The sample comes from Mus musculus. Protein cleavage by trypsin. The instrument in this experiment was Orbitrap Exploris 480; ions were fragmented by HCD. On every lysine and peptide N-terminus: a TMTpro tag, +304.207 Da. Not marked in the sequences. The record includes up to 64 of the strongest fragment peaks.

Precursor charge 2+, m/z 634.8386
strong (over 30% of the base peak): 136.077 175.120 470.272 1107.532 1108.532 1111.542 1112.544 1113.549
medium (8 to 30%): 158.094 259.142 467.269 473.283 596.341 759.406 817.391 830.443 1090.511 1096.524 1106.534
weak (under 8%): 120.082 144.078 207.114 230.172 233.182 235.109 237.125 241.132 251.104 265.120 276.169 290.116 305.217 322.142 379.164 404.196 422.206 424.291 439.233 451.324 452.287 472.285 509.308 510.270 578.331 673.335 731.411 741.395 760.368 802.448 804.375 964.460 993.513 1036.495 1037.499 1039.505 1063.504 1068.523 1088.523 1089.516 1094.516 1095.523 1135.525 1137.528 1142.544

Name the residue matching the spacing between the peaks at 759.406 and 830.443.
For a gap of 71.037, the match is alanine (A), with residue mass 71.037.

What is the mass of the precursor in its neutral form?
1267.663 Da, obtained as 2 × (m/z − 1.00728).

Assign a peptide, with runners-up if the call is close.
- FGSYAYTR: 99%

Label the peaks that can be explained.
175.120 y1; 136.077 Y immonium; 830.443 b5; 759.406 b4; 596.341 b3; 259.142 y2-NH3; 817.391 y7; 158.094 y1-NH3; 422.206 y3-NH3; 452.287 b1; 276.169 y2; 993.513 b6; 305.217 whole tag; 731.411 a4; 509.308 b2; 510.270 y4; 379.164 internal GSYA; 673.335 y5; 439.233 y3; 802.448 a5; 578.331 b3-H2O; 424.291 a1; 741.395 b4-H2O; 120.082 F immonium; 322.142 internal SYA; 760.368 y6

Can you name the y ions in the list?
y1, y2, y3, y4, y5, y6 and y7.

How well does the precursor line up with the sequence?
Compared with the calculated m/z (634.8334), the error amounts to +8.2 ppm.